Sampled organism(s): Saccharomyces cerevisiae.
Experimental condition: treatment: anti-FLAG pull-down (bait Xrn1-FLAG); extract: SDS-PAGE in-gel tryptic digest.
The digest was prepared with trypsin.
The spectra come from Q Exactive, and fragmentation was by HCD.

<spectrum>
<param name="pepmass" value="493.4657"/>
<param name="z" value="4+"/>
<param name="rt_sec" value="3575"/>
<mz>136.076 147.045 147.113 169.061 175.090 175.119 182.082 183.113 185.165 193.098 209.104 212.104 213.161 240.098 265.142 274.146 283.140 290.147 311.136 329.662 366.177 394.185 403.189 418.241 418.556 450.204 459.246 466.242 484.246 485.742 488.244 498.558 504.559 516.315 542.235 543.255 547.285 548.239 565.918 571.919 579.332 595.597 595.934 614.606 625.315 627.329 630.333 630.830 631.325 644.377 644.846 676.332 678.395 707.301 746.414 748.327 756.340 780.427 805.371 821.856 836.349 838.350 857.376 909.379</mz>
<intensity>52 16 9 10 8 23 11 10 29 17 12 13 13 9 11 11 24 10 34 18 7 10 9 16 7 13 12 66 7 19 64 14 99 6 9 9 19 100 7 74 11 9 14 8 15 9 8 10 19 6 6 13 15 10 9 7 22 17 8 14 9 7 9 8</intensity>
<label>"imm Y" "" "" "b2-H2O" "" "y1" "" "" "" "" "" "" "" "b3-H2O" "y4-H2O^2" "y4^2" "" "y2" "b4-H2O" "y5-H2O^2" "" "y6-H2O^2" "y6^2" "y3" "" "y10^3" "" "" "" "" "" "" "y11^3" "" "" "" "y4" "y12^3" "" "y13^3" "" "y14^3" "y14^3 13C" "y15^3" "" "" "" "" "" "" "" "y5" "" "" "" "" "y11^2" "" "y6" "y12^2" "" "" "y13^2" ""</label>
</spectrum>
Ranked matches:
  EGAAMYREEEEEEKDR (0.99)
PTMs: none | Chemical formula: C79H123N23O34S | Mass error: +0.7 ppm | Explained intensity: 53% | Bonds covered: 12 of 15 | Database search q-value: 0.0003 | Source protein: RNA polymerase-associated protein LEO1 (LEO1, P38439) | Position in protein: 431-446 | Protein's organism: Saccharomyces cerevisiae | Order taken from the database: R7-E10